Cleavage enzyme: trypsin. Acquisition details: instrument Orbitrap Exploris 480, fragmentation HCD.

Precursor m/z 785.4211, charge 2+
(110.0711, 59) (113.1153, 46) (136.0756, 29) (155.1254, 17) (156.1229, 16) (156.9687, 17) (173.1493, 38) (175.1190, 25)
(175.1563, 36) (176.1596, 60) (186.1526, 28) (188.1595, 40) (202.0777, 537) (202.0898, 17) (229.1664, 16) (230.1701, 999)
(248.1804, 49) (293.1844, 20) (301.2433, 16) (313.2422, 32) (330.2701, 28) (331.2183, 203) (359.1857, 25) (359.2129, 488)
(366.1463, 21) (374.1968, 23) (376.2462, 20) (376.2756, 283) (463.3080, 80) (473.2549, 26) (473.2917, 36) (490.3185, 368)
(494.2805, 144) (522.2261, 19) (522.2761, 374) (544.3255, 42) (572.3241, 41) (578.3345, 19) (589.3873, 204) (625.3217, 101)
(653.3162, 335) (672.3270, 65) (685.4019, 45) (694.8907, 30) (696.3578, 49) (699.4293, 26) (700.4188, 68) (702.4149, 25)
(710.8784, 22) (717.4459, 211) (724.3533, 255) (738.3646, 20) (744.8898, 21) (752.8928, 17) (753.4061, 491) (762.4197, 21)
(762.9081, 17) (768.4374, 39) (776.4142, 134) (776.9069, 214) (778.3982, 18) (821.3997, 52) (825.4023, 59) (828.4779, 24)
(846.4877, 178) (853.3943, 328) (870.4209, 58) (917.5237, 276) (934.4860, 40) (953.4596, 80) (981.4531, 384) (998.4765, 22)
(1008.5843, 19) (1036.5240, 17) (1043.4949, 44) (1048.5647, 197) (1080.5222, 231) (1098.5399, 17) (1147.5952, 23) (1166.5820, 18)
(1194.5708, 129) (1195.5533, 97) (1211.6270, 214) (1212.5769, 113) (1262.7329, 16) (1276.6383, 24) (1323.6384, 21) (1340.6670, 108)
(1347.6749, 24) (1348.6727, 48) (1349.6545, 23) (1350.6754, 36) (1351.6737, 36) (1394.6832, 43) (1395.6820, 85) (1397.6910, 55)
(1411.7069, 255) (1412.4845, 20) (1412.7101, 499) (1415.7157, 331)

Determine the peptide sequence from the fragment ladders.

A neutral mass of 1568.828 Da follows from the precursor at m/z 785.4211 with charge 2+.

y ions read from the C-terminal end; the starting point is water plus a proton (19.018):
y1 376.2756: +357.2578 = K(+229.16)
y2 490.3185: +114.0429 = N
y3 589.3873: +99.0688 = V
y4 717.4459: +128.0586 = Q
y5 846.4877: +129.0418 = E
y6 917.5237: +71.0360 = A
y7 1048.5647: +131.0410 = M
y8 1211.6270: +163.0623 = Y
The gap from the last y ion to the whole peptide (MH+) is 358.21, which corresponds to E with the terminal +229.16

b fragments, read from the N-terminus, starting with one proton (1.007):
b1 359.2129: +358.2056 = E with the terminal +229.16
b2 522.2761: +163.0632 = Y
b3 653.3162: +131.0401 = M
b4 724.3533: +71.0371 = A
b5 853.3943: +129.0410 = E
b6 981.4531: +128.0588 = Q
b7 1080.5222: +99.0691 = V
b8 1194.5708: +114.0486 = N
The whole peptide (MH+ - H2O) lies 357.25 above the last b ion, matching K(+229.16)

The matched sequence, [TMT6plex]-EYMAEQVNK[TMT6plex], has a theoretical mass of 1568.827 Da.

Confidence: 0.99
Assigned peaks: [(136.0756, "Y immonium"), (230.1701, "cleaved tag"), (331.2183, "a1+"), (359.2129, "b1+"), (366.1463, "internal-YMA"), (376.2756, "y1+"), (473.2917, "y2-NH3+"), (490.3185, "y2+"), (494.2805, "a2+"), (522.2761, "b2+"), (589.3873, "y3+"), (625.3217, "a3+"), (653.3162, "b3+"), (696.3578, "a4+"), (700.4188, "y4-NH3+"), (717.4459, "y4+"), (724.3533, "b4+"), (776.4142, "p-H2O++"), (776.9069, "p-NH3++"), (825.4023, "a5+"), (828.4779, "y5-H2O+"), (846.4877, "y5+"), (853.3943, "b5+"), (917.5237, "y6+"), (953.4596, "a6+"), (981.4531, "b6+"), (1048.5647, "y7+"), (1080.5222, "b7+"), (1194.5708, "b8+"), (1211.6270, "y8+")]